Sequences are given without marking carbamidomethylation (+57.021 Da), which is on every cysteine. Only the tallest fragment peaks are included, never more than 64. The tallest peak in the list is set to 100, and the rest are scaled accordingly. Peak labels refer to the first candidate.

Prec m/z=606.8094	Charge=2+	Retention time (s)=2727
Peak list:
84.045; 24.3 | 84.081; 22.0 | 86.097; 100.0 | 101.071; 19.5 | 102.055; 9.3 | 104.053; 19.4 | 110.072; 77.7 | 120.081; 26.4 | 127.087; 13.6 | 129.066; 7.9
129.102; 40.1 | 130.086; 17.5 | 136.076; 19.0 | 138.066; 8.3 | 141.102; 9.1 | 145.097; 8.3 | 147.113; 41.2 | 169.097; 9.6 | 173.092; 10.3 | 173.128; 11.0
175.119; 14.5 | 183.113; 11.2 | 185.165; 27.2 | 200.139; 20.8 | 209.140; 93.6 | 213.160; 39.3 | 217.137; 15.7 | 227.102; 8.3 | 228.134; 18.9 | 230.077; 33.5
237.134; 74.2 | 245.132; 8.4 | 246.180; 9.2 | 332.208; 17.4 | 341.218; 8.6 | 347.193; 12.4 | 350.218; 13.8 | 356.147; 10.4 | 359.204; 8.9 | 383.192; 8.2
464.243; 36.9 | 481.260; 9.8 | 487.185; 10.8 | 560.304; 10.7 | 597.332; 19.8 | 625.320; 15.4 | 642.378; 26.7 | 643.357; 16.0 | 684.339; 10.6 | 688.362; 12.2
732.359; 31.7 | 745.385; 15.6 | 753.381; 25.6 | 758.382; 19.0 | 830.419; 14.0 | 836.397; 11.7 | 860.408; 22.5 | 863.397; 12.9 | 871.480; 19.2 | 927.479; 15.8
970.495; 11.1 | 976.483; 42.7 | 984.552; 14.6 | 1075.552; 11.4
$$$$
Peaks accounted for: 84.045 = immonium E-H2O, 84.081 = immonium K-NH3, 86.097 = immonium L/I, 102.055 = immonium E, 104.053 = immonium M, 110.072 = immonium H, 129.102 = y1-H2O, 130.086 = y1-NH3, 147.113 = y1, 185.165 = internal VI-CO, 209.140 = a2, 213.160 = internal VI, 217.137 = internal IM-CO, 227.102 = internal PE, 237.134 = b2, 245.132 = internal IM, 246.180 = y2, 332.208 = b3-H2O, 350.218 = b3, 356.147 = internal PEE, 481.260 = b4, 487.185 = internal MPEE, 560.304 = b5-H2O, 732.359 = y6, 836.397 = b7, 863.397 = y7, 976.483 = y8, 1075.552 = y9
Peptide: HVIMPEEMVK [very strong]
Modified residues: none; Molecular formula: C53H89N13O15S2; Calculated monoisotopic mass: 1211.6043 Da; Matched intensity: 59%; Cleavages seen: 7 of 9; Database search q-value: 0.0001; Observed mass: 1211.604 Da; Stretches of unproven order: P5-E7

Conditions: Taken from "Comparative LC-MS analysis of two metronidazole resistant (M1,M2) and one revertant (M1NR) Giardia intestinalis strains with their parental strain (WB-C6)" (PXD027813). The origin of the sample is Giardia lamblia ATCC 50803. Conditions of this sample: material: trophozoite cells; medium: TYI-S-33; strain: WB-C6; genotype: parental, metronidazole sensitive. Cleavage enzyme: trypsin. Acquisition: HCD on Q Exactive Plus.